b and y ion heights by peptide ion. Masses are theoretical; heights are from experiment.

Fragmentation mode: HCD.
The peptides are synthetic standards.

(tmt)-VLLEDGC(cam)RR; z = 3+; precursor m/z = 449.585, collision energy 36
* 166.114   1 (y2++)
* 175.119   16 (y1)
* 274.640   100 (y4++)
* 329.239   25 (b1)
* 332.153   15 (y5++)
* 442.323   43 (b2)
* 453.217   3 (y7++)
* 509.759   8 (y8++)
* 548.272   3 (y4)
* 555.407   20 (b3)
* 586.818   3 (b8++)
* 684.449   10 (b4)
* 799.476   20 (b5)

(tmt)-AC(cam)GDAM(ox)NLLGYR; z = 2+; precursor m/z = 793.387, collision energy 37
* 175.119   56 (y1)
* 301.207   46 (b1)
* 338.182   6 (y2)
* 395.204   16 (y3)
* 461.238   17 (b2)
* 508.288   11 (y4)
* 518.259   7 (b3)
* 621.372   11 (y5)
* 633.286   100 (b4)
* 704.323   42 (b5)
* 735.415   17 (y6)
* 851.359   7 (b6)
* 953.487   7 (y8)
* 965.402   14 (b7)
* 1078.486   4 (b8)
* 1248.591   4 (b10)
* 1285.566   2 (y11)
* 1411.655   2 (b11)

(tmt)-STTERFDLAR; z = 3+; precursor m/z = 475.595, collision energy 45
* 175.119   100 (y1)
* 246.156   15 (y2)
* 317.202   25 (b1)
* 359.240   66 (y3)
* 389.222   7 (y6++)
* 402.724   15 (b5++)
* 418.250   28 (b2)
* 453.743   2 (y7++)
* 474.267   26 (y4)
* 504.267   2 (y8++)
* 519.298   23 (b3)
* 533.772   57 (b7++)
* 554.791   2 (y9++)
* 590.314   2 (b8++)
* 621.336   30 (y5)
* 625.833   2 (b9++)
* 648.340   16 (b4)
* 906.479   1 (y7)
* 1066.537   2 (b7)

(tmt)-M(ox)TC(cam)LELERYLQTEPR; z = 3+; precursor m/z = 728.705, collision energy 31
* 175.119   9 (y1)
* 272.172   100 (y2)
* 531.788   9 (y8++)
* 630.321   3 (y5)
* 652.852   11 (y10++)
* 743.405   3 (y6)
* 853.930   11 (y13++)
* 880.411   6 (b5)
* 904.454   6 (y14++)
* 906.468   6 (y7)
* 956.971   31 (b13++)

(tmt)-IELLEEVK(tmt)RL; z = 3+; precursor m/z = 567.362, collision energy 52
* 288.203   6 (y2)
* 343.254   35 (b1)
* 372.768   2 (y4++)
* 437.290   2 (y5++)
* 472.297   100 (b2)
* 585.381   43 (b3)
* 679.416   2 (y9++)
* 698.465   16 (b4)
* 744.529   1 (y4)
* 827.508   10 (b5)
* 956.550   4 (b6)
* 1002.615   4 (y6)
* 1055.619   2 (b7)
* 1115.699   3 (y7)

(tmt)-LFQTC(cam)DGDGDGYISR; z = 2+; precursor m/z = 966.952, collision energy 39
* 175.119   29 (y1)
* 262.151   9 (y2)
* 343.254   57 (b1)
* 375.235   4 (y3)
* 490.323   28 (b2)
* 538.298   2 (y4)
* 595.320   100 (y5)
* 618.381   24 (b3)
* 710.347   2 (y6)
* 719.429   8 (b4)
* 767.368   45 (y7)
* 879.460   3 (b5)
* 939.417   25 (y9)
* 994.487   9 (b6)
* 1051.508   1 (b7)
* 1054.444   2 (y10)
* 1166.535   5 (b8)
* 1214.474   1 (y11)
* 1315.522   3 (y12)
* 1338.583   4 (b10)
* 1395.605   2 (b11)
* 1590.649   1 (y14)

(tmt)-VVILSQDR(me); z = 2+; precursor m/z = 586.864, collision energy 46
* 189.135   100 (y1)
* 304.162   6 (y2)
* 329.239   66 (b1)
* 428.307   69 (b2)
* 432.220   6 (y3)
* 519.252   6 (y4)
* 541.391   51 (b3)
* 632.336   6 (y5)
* 654.475   15 (b4)
* 741.507   3 (b5)
* 745.420   9 (y6)
* 844.489   12 (y7)
* 984.593   2 (b7)

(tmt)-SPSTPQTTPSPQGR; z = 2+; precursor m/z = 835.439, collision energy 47
* 175.119   32 (y1)
* 232.140   14 (y2)
* 317.202   100 (b1)
* 360.199   3 (y3)
* 414.255   2 (b2)
* 422.220   8 (y8++)
* 457.252   33 (y4)
* 501.287   29 (b3)
* 602.335   40 (b4)
* 641.337   39 (y6)
* 742.384   10 (y7)
* 827.446   6 (b6)
* 843.432   9 (y8)
* 928.494   4 (b7)
* 971.490   3 (y9)
* 1029.541   1 (b8)
* 1068.543   18 (y10)
* 1256.623   3 (y12)
* 1310.679   2 (b11)
* 1353.676   6 (y13)

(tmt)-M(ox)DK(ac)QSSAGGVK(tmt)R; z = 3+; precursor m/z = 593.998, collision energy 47
* 175.119   100 (y1)
* 373.248   23 (y5++)
* 408.766   26 (y6++)
* 452.282   25 (y7++)
* 495.798   30 (y8++)
* 644.880   63 (y10++)
* 702.394   57 (y11++)
* 745.488   21 (y5)
* 816.525   28 (y6)
* 903.557   20 (y7)
* 990.589   54 (y8)
* 1118.648   17 (y9)

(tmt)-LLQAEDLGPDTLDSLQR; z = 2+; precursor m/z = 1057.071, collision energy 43
* 175.119   40 (y1)
* 303.178   8 (y2)
* 343.254   90 (b1)
* 416.262   7 (y3)
* 456.338   47 (b2)
* 503.294   100 (y4)
* 584.397   36 (b3)
* 618.321   6 (y5)
* 655.434   16 (b4)
* 731.405   3 (y6)
* 784.477   9 (b5)
* 832.452   37 (y7)
* 899.504   45 (b6)
* 1012.588   9 (b7)
* 1044.532   4 (y9)
* 1069.609   9 (b8)
* 1101.553   7 (y10)
* 1214.638   18 (y11)
* 1281.689   2 (b10)
* 1329.664   3 (y12)
* 1458.707   1 (y13)
* 1529.744   2 (y14)

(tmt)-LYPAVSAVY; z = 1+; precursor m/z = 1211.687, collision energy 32
* 343.254   63 (b1)
* 506.318   100 (b2)
* 603.370   6 (b3)
* 674.407   40 (b4)
* 706.377   5 (y7)
* 773.476   28 (b5)
* 860.508   22 (b6)
* 869.440   3 (y8)
* 931.545   21 (b7)
* 1030.613   13 (b8)

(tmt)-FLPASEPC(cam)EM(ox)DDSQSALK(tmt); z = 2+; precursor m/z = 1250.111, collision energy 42
* 376.276   30 (y1)
* 377.239   100 (b1)
* 489.360   14 (y2)
* 490.323   49 (b2)
* 560.397   10 (y3)
* 587.375   3 (b3)
* 647.429   11 (y4)
* 658.413   7 (b4)
* 745.445   7 (b5)
* 775.488   3 (y5)
* 862.520   8 (y6)
* 874.487   7 (b6)
* 977.547   3 (y7)
* 1092.573   1 (y8)